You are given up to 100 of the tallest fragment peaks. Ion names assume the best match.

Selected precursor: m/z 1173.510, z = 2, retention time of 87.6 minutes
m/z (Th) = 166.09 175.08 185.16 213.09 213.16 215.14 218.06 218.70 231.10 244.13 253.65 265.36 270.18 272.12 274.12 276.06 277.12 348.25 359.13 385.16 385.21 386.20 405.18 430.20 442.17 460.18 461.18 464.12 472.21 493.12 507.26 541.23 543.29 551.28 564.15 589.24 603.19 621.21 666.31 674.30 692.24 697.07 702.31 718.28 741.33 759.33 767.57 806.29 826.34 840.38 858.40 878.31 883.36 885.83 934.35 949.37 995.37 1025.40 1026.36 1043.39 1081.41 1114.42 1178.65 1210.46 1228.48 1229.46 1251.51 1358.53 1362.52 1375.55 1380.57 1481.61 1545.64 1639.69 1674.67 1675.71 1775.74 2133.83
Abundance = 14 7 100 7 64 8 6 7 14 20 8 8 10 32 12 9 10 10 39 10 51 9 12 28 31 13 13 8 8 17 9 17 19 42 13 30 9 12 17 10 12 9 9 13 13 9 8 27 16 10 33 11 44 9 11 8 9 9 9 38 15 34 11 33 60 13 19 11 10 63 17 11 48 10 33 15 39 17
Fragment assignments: {"y1+": 166.09, "y4+": 551.28, "y5+": 666.31, "y6+": 826.34, "y7+": 883.36, "y8+": 1043.39, "y9+": 1114.42, "y10+": 1228.48, "y11+": 1375.55, "y13+": 1545.64, "y14+": 1674.67, "y15+": 1775.74, "y18+": 2133.83, "b2+": 213.16, "b3+": 270.18, "b4+": 385.21, "b8+": 858.40, "y2-H2O+": 277.12, "y3-H2O+": 405.18, "y8-H2O+": 1025.40, "y8-NH3+": 1026.36, "y10-H2O+": 1210.46, "y11-NH3+": 1358.53, "b8-H2O+": 840.38, "a2+": 185.16, "int TE-H2O": 213.09, "int C[Carbamidomethyl]G": 218.06, "int TE": 231.10, "int DK": 244.13, "int VGD": 272.12, "int C[Carbamidomethyl]D": 276.06, "int GDW": 359.13, "int KQE": 386.20, "int GDWT": 460.18, "int GC[Carbamidomethyl]DK": 461.18, "int C[Carbamidomethyl]GC[Carbamidomethyl]D": 493.12}
Match: IVGDWTEGLFNAC[Carbamidomethyl]GC[Carbamidomethyl]DKQEF
Certainty: 0.99
Theoretical neutral mass: 2345.0093 Da
Bond coverage: 16 of 19
Order taken from the database: I1-V2, K17-E19

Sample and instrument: The sample is from Homo sapiens. The method of fragmentation was HCD.